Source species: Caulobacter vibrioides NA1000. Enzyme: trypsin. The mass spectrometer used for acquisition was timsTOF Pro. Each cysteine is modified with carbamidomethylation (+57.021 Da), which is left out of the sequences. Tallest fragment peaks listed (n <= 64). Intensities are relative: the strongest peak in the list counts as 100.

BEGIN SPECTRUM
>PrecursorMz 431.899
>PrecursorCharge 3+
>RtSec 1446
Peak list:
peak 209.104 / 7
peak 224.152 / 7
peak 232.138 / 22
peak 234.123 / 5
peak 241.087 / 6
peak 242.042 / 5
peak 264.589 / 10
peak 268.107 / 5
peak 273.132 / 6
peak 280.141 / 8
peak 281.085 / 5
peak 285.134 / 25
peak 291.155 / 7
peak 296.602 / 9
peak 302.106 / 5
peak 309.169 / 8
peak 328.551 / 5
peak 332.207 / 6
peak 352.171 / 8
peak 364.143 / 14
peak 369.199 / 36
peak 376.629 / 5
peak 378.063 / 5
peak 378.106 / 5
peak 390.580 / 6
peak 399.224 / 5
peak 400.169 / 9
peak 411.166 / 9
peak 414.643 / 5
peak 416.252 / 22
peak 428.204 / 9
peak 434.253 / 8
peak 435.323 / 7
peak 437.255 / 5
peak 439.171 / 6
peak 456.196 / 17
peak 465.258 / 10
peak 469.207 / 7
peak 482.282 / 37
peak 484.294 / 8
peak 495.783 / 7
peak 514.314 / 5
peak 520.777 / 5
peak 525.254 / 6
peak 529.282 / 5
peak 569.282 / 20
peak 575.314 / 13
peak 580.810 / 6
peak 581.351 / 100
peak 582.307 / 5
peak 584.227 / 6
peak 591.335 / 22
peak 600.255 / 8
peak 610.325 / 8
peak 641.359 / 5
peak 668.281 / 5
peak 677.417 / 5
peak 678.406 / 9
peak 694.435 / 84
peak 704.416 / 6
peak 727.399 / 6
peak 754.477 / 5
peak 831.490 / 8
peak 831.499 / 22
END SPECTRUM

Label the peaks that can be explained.
232.138 is y2 | 369.199 is y3 | 482.282 is y4 | 581.351 is y5 | 694.435 is y6 | 831.499 is y7 | 416.252 is y7 2+ | 575.314 is y10 2+ | 600.255 is b6 | 352.171 is y3-NH3 | 465.258 is y4-NH3 | 677.417 is y6-NH3 | 610.325 is y11-NH3 2+ | 285.134 is internal FH | 456.196 is internal GNFH

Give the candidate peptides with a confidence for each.
- GSGNFHIVIHGR (99%)

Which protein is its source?
Carboxypeptidase G2 (CCNA_01677, A0A0H3C8N3), residues 204 to 215.

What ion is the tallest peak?
The signal at m/z 581.351 is annotated y5: the last 5 residues (VIHGR), charge 1+.

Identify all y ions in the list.
y2, y3, y4, y5, y6, y7 and y10.

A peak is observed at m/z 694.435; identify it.
The ion y6 accounts for m/z 694.435: the last 6 residues (IVIHGR), charge 1+.